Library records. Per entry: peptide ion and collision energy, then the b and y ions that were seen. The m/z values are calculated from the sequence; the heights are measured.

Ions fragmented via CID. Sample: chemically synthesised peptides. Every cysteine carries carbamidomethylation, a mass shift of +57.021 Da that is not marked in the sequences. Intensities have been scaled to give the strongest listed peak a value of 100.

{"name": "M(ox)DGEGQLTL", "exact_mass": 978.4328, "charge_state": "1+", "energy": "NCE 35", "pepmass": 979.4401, "mass": [848.345,832.405,747.298,717.378,660.356,634.214,531.314,506.155,474.292,449.134,320.091], "relInt": [94,2,100,19,3,44,2,6,3,12,2], "annotation": ["b(8)","y(8)","b(7)","y(7)","y(6)","b(6)","y(5)","b(5)","y(4)","b(4)","b(3)"]}

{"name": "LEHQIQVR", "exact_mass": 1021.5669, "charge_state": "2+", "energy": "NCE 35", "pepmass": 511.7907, "mass": [848.462,780.448,749.394,643.389,621.336,515.330,455.249,402.246,390.727,380.193,274.187,243.134,175.119], "relInt": [3,10,2,21,5,3,6,8,100,9,3,2,2], "annotation": ["b(7)","y(6)","b(6)","y(5)","b(5)","y(4)","y(7)^2","y(3)","y(6)^2","b(3)","y(2)","b(2)","y(1)"]}

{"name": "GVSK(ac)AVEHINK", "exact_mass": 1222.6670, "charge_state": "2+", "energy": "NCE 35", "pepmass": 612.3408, "mass": [1077.569,980.552,963.526,850.442,810.447,739.410,640.341,584.340,583.830,534.296,511.299,490.780,261.156,243.140], "relInt": [2,2,4,1,3,3,2,100,4,7,2,2,2,1], "annotation": ["b(10)","y(8)","b(9)","b(8)","y(7)","y(6)","y(5)","b(6)","y(10)^2","y(9)^2","y(4)","y(8)^2","y(2)","b(5)^2"]}

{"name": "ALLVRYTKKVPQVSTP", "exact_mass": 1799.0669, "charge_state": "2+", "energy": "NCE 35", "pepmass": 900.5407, "mass": [1269.804,1247.699,1172.751,1073.683,983.588,945.588,865.022,855.493,843.009,817.493,808.480,792.485,748.969,727.398,716.445,699.435,628.330,586.879,553.382], "relInt": [1,1,56,18,2,12,2,7,100,4,3,14,24,5,1,6,13,1,4], "annotation": ["b(11)","y(11)","b(10)","b(9)","y(9)","b(8)","y(15)^2","y(8)","b(15)^2","b(7)","y(14)^2","b(14)^2","b(13)^2","y(7)","b(6)","b(12)^2","y(6)","b(10)^2","b(5)"]}

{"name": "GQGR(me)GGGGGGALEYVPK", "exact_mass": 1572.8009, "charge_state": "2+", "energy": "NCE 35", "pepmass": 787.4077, "mass": [1427.703,1331.707,1330.650,1231.581,1161.590,1068.518,1047.547,990.525,939.476,933.504,876.483,826.391,819.461,758.897,755.354,748.424,714.355,698.333,694.868,665.829,641.311,635.340,616.294,584.290,581.299,552.788,534.763,527.268,524.277,506.297,495.766,470.247,467.256,438.745,413.226,378.181,343.234,244.166,243.109], "relInt": [1,41,100,11,3,29,2,1,5,1,1,7,2,9,90,2,3,3,9,15,7,2,21,4,10,18,11,3,3,8,3,28,3,3,3,1,3,16,1], "annotation": ["b(16)","y(14)","b(15)","b(14)","y(13)","b(13)","y(11)","y(10)","b(12)","y(9)","y(8)","b(11)","y(7)","y(16)^2","b(10)","y(6)","b(16)^2","b(9)","y(15)^2","b(15)^2","b(8)","y(5)","b(14)^2","b(7)","y(13)^2","y(12)^2","b(13)^2","b(6)","y(11)^2","y(4)","y(10)^2","b(5)","y(9)^2","y(8)^2","b(4)","b(10)^2","y(3)","y(2)","b(3)"]}

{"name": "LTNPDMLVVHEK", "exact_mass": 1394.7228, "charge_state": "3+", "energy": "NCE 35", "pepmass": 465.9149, "mass": [785.386,672.302,641.827,625.316,611.351,591.303,560.795,541.262,534.281,512.283,485.755,428.241,413.214,362.721,306.179,215.139], "relInt": [2,2,34,2,4,100,1,2,23,5,1,5,2,1,2,9], "annotation": ["b(7)","b(6)","y(11)^2","b(11)^2","y(5)","y(10)^2","b(10)^2","b(5)","y(9)^2","y(4)","y(8)^2","y(7)^2","y(3)","y(6)^2","y(5)^2","b(2)"]}

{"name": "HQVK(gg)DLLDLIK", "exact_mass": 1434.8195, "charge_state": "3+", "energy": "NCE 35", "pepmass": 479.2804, "mass": [835.442,829.503,722.358,714.476,649.888,645.364,607.331,601.392,588.822,585.858,536.324,532.280,488.308,418.225,415.255,373.281,365.193,361.683,357.742,304.169,301.200,266.125,260.197,244.658,187.144,183.100,147.113], "relInt": [3,35,11,45,6,11,13,100,77,11,26,24,43,36,7,19,28,35,9,44,3,13,10,3,2,4,8], "annotation": ["b(6)","y(7)","b(5)","y(6)","y(10)^2","b(10)^2","b(4)","y(5)","b(9)^2","y(9)^2","y(8)^2","b(8)^2","y(4)","b(6)^2","y(7)^2","y(3)","b(3)","b(5)^2","y(6)^2","b(4)^2","y(5)^2","b(2)","y(2)","y(4)^2","y(3)^2","b(3)^2","y(1)"]}

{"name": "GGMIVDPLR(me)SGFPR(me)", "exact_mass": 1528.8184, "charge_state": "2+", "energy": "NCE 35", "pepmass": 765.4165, "mass": [1341.698,1244.646,1097.577,957.563,953.524,747.426,736.906,708.395,577.309,536.799,490.277,479.285,359.175,286.187], "relInt": [2,3,2,1,1,13,18,2,6,2,1,100,2,1], "annotation": ["b(13)","b(12)","b(11)","y(8)","b(9)","y(6)","y(13)^2","y(12)^2","y(5)","y(9)^2","y(4)","y(8)^2","b(4)","y(2)"]}

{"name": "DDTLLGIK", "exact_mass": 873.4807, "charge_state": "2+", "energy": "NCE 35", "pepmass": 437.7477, "mass": [728.383,644.434,615.298,558.277,543.386,445.193,430.302,380.234,332.109,322.721,317.218,260.197,231.061,147.113], "relInt": [19,100,3,22,30,4,33,3,17,3,45,4,43,12], "annotation": ["b(7)","y(6)","b(6)","b(5)","y(5)","b(4)","y(4)","y(7)^2","b(3)","y(6)^2","y(3)","y(2)","b(2)","y(1)"]}

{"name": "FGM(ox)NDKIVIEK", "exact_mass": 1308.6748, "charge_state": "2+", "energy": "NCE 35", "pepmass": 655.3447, "mass": [1163.577,1162.614,1105.592,1034.534,958.557,921.450,844.514,822.381,729.487,709.297,601.392,582.292,581.202,553.300,517.771,488.308,479.782,466.175,461.229,422.761,411.694,389.239,352.133,301.200,276.155,205.097], "relInt": [36,7,4,70,46,83,19,47,3,35,74,76,2,100,5,81,3,3,5,3,3,85,15,1,45,3], "annotation": ["b(10)","y(10)","y(9)","b(9)","y(8)","b(8)","y(7)","b(7)","y(6)","b(6)","y(5)","b(10)^2","b(5)","y(9)^2","b(9)^2","y(4)","y(8)^2","b(4)","b(8)^2","y(7)^2","b(7)^2","y(3)","b(3)","y(5)^2","y(2)","b(2)"]}